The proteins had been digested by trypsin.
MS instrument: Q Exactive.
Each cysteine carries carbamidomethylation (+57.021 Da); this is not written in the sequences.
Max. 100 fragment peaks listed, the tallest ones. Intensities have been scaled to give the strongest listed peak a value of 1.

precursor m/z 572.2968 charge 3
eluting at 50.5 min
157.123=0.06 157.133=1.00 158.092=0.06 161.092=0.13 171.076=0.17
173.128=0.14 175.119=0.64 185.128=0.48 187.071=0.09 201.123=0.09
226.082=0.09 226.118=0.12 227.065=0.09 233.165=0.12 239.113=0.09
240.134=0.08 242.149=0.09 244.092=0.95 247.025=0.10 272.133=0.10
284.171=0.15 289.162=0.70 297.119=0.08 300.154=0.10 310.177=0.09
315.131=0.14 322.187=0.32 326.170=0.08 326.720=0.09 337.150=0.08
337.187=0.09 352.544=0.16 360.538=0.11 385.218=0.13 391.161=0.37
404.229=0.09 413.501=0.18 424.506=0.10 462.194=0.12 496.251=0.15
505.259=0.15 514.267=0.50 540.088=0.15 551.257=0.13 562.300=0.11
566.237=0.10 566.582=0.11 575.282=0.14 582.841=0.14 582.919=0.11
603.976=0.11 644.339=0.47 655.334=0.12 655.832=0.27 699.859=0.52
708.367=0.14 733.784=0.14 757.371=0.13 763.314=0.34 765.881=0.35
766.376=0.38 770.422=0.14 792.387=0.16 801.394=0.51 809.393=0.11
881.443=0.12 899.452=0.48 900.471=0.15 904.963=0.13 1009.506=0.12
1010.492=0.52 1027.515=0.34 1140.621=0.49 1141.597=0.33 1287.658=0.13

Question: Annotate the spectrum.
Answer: y2 +HK at 284.171, y3 +T at 385.218, y4 +E at 514.267, y6 +QK at 770.422, y7 +E at 899.452, y8 +Q at 1027.515, y10 +FL at 1287.658, y10^2+ at 644.339, y11^2+ +Q at 708.367, y12^2+ +D at 765.881, y13^2+ +A at 801.394, b2 +LA at 185.128, b3 +D at 300.154, b5 +QF at 575.282, y4-18 at 496.251, y7-18 at 881.443, y8-18 at 1009.506, y8-17 at 1010.492, y8-18^2+ at 505.259, y11-17^2+ at 699.859, y12-17^2+ at 757.371, y13-18^2+ at 792.387, a2 at 157.133, AD internal at 187.071, TH internal at 239.113, LQ internal at 242.149, DQ internal at 244.092, ADQ internal at 315.131, DQF internal at 391.161, ADQF internal at 462.194, y12^2+ M+1 at 766.376

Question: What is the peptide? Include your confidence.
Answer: LADQFLQEQKETHK (confidence 99%)

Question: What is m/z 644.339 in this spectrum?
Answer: The peak at m/z 644.339 belongs to y10^2+, i.e. the last 10 residues (FLQEQKETHK), charge 2+.

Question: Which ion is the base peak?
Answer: That peak, m/z 157.133, is a2: the first 2 residues (LA), charge 1+, minus CO.